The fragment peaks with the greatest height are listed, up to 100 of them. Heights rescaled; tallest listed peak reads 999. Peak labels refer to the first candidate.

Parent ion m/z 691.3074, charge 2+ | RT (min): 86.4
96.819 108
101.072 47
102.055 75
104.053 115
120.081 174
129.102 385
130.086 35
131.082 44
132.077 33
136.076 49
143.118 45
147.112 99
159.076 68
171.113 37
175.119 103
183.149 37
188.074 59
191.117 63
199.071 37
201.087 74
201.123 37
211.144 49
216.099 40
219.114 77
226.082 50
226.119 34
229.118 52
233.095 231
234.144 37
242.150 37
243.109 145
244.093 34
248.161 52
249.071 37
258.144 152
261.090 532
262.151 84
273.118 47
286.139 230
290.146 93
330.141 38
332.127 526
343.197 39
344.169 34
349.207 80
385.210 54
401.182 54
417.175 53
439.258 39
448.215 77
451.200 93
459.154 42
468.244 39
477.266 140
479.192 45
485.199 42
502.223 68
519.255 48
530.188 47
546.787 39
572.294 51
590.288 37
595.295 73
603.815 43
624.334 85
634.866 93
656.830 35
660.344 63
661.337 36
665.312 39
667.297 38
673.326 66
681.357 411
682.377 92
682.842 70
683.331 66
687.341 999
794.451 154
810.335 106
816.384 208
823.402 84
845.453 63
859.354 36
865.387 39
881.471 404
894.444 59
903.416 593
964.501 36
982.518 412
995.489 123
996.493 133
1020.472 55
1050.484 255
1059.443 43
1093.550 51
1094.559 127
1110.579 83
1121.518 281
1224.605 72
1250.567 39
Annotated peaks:
* 102.06 = Imm-E
* 104.05 = Imm-M
* 120.08 = Imm-F
* 175.12 = y1
* 191.12 = int(AF-CO)
* 201.09 = int(EA)
* 219.11 = int(AF)
* 233.10 = a2
* 261.09 = b2
* 262.15 = y2
* 332.13 = b3
* 448.22 = y4
* 451.20 = a4
* 479.19 = b4
* 502.22 = y5-NH3
* 519.26 = y5
* 590.29 = y6
* 687.34 = y7
* 816.38 = y8
* 903.42 = y9
* 1050.48 = y10
* 1121.52 = y11
* 1250.57 = y12
Peptide: MEAFSEPAAGESR [99%]
Chemical formula: C57H88N16O22S; Monoisotopic mass: 1380.5980 Da; Share of listed intensity explained: 43%; Bond coverage: 11 of 12; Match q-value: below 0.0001; Observed mass: 1380.600 Da; Residues whose order the peaks leave open: G10-E11
Another precursor seems to contribute: ASNQTSLGFGATTK, charge 2, m/z 691.85; its peaks: y1 147.11, b2 159.08, y2 248.16, b3 273.12, y3 349.21, y5 477.27, y6 624.33, y7 681.36, y9 881.47, y10 982.52, y11 1110.58

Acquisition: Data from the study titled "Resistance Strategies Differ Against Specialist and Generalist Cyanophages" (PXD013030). Sample details: organism: Synechococcus; treatment: cyanophage infection. Digest: trypsin. Instrument used: Q Exactive. Fragmentation used: HCD.